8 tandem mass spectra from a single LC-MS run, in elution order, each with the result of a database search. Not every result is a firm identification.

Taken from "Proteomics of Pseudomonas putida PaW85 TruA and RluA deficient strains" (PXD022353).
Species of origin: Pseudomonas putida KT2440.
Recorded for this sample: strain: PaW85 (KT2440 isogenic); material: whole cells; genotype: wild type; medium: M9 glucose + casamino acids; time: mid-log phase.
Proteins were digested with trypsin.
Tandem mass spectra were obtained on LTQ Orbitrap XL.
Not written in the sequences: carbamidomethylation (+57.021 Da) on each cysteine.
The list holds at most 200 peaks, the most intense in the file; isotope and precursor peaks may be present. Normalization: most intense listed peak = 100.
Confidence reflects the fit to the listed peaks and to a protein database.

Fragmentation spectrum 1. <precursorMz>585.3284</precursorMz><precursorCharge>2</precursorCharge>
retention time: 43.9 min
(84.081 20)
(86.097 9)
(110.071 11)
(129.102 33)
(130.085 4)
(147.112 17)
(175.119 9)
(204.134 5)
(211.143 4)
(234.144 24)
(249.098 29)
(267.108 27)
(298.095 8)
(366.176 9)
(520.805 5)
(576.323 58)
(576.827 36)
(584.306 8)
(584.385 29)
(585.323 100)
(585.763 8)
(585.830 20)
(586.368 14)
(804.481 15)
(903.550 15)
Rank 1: EHVKESLLSK
Estimated confidence: 95%
Competing matches: n/a
Species: Pseudomonas putida
Identified fragments: 84.081 (K-NH3 immonium); 86.097 (L/I immonium); 110.071 (H immonium); 129.102 (y1-H2O+); 130.085 (y1-NH3+); 147.112 (y1+); 234.144 (y2+); 249.098 (b2-H2O+); 267.108 (b2+); 366.176 (b3+); 520.805 (y9++); 576.323 (precursor-H2O++); 576.827 (precursor-H2O++ iso1); 804.481 (y7+); 903.550 (y8+)

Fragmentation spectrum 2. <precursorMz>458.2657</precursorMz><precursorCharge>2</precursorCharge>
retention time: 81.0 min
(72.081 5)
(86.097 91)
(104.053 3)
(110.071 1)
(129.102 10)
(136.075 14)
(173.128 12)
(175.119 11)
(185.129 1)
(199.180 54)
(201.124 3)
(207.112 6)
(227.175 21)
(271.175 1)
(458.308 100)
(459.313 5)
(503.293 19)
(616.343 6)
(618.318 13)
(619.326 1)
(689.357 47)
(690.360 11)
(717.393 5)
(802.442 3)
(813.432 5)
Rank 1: LLADGTIGR
Estimated confidence: 95%
Competing matches: n/a
Species: Pseudomonas putida
Identified fragments: 86.097 (L/I immonium); 175.119 (y1+); 185.129 (internal LA); 199.180 (a2+); 227.175 (b2+); 503.293 (y5+); 618.318 (y6+); 619.326 (y6+ iso1); 689.357 (y7+); 690.360 (y7+ iso1); 802.442 (y8+)

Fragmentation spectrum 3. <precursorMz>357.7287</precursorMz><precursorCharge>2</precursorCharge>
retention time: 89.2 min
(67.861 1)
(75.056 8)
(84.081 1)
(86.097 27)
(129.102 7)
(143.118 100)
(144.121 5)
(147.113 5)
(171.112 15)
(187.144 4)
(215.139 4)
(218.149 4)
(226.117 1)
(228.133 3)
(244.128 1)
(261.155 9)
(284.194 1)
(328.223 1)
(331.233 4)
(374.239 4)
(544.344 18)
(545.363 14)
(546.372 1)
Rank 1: GIGLLNK
Estimated confidence: 75%
Competing matches: n/a
Identified fragments: 84.081 (K-NH3 immonium); 86.097 (L/I immonium); 129.102 (y1-H2O+); 143.118 (a2+); 144.121 (a2+ iso1); 147.113 (y1+); 171.112 (b2+); 228.133 (b3+); 244.128 (y2-NH3+); 261.155 (y2+); 284.194 (internal IGL); 374.239 (y3+); 544.344 (y5+)

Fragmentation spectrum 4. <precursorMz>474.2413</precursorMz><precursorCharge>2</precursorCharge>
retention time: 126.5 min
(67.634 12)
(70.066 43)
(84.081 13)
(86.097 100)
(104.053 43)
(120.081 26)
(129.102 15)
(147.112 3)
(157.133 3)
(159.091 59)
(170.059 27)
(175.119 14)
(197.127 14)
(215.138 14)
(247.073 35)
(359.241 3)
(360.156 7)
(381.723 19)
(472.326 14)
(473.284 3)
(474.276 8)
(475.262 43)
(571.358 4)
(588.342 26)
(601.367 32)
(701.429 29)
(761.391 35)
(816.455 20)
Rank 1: WCELALR
Estimated confidence: 95%
Competing matches: n/a
Species: Pseudomonas putida
Identified fragments: 86.097 (L/I immonium); 159.091 (W immonium); 175.119 (y1+); 359.241 (y3+); 472.326 (y4+); 601.367 (y5+); 761.391 (y6+)

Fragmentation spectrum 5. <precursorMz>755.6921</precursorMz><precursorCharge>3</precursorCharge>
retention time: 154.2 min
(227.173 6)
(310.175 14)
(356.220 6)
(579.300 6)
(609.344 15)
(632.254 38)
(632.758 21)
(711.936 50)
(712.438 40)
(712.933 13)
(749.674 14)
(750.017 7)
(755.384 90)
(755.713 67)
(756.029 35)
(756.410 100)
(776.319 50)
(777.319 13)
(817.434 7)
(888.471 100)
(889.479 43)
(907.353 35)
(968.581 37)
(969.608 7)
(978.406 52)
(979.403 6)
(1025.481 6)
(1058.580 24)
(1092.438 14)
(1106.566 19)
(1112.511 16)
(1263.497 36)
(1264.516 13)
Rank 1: TREMEEMANNGIAAHWLYK via the M+1 peak
Estimated confidence: 90%
Competing matches: n/a
Identified fragments: 310.175 (y2+); 609.344 (y4+); 632.254 (b11++); 632.758 (b11++ iso1); 749.674 (precursor-NH3+++); 776.319 (b6+); 777.319 (b6+ iso1); 817.434 (y6+); 888.471 (y7+); 889.479 (y7+ iso1); 907.353 (b7+); 978.406 (b8+); 979.403 (b8+ iso1); 1058.580 (y9+); 1092.438 (b9+); 1263.497 (b11+)

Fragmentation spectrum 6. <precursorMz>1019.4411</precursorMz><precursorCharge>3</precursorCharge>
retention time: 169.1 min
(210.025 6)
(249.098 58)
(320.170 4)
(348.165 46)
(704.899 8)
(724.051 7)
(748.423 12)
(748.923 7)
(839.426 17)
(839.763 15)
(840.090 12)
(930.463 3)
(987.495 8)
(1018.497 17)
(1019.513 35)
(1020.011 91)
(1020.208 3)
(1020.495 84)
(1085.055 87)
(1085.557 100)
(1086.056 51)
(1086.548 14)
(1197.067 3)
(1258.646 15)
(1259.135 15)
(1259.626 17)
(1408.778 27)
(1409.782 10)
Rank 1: none found

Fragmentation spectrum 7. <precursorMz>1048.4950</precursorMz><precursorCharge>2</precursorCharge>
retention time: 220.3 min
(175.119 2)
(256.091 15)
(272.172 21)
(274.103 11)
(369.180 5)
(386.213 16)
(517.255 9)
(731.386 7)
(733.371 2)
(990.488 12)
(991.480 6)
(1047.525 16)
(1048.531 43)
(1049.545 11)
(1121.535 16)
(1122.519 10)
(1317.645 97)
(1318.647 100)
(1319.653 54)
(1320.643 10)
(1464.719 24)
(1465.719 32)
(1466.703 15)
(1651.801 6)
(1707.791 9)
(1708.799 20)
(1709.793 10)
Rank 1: no reliable match
A peptide near this m/z would explain some peaks: DASLGGEFPVMCVTLMNPR/2 at m/z 1047.49, with 175.119 (y1+); 272.172 (y2+); 274.103 (b3+); 386.213 (y3+); 517.255 (y4+); 731.386 (y6+); 990.488 (y8+); 1317.645 (y11+); 1464.719 (y12+); 1707.791 (y15+)

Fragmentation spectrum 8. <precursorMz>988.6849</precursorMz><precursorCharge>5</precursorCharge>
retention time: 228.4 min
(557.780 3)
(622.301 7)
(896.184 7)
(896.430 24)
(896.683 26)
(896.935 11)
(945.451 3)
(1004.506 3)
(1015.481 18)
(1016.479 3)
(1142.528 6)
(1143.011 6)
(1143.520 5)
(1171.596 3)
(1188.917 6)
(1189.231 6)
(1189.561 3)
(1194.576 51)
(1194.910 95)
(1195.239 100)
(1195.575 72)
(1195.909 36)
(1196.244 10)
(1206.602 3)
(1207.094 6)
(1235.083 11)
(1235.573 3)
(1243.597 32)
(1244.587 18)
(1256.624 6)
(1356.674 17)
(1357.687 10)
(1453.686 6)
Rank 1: no peptide assigned